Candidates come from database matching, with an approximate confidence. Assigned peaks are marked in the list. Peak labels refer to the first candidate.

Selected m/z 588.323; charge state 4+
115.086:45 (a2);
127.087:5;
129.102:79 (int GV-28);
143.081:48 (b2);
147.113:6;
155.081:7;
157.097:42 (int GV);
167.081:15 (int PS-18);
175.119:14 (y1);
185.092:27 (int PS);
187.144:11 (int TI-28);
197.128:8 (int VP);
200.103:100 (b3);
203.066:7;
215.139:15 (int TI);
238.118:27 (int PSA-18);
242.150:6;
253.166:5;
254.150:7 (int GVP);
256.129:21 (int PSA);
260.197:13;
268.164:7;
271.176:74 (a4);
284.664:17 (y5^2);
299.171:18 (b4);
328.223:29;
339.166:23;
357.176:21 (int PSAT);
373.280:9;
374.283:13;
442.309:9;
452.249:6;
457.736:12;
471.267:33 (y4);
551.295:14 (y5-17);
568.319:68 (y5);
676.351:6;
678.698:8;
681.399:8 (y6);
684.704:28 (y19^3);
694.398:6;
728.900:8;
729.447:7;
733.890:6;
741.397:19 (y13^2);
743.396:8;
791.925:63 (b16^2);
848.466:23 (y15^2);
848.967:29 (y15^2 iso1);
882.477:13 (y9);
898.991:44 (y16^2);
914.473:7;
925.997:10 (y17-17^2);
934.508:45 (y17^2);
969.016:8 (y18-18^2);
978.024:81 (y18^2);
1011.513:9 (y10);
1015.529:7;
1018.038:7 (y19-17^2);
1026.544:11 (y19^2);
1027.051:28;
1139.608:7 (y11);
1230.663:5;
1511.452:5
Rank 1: AAGVPSATITWRKEGGSLPPQAR (confidence 99%)
Elemental formula: C103H168N32O31; Cleavages seen: 16 of 22; Protein: Basement membrane-specific heparan sulfate proteoglycan core protein (HSPG2, P98160); Organism: Homo sapiens

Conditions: Species: Homo sapiens. The sample: clinical group: histologically normal; time: adult; material: gallbladder; extract: basic reversed-phase peptide fractionation; method: basic reversed-phase fractionation, LTQ Orbitrap Elite; fraction: 15. The digesting enzyme was trypsin. Which fragmentation method? HCD.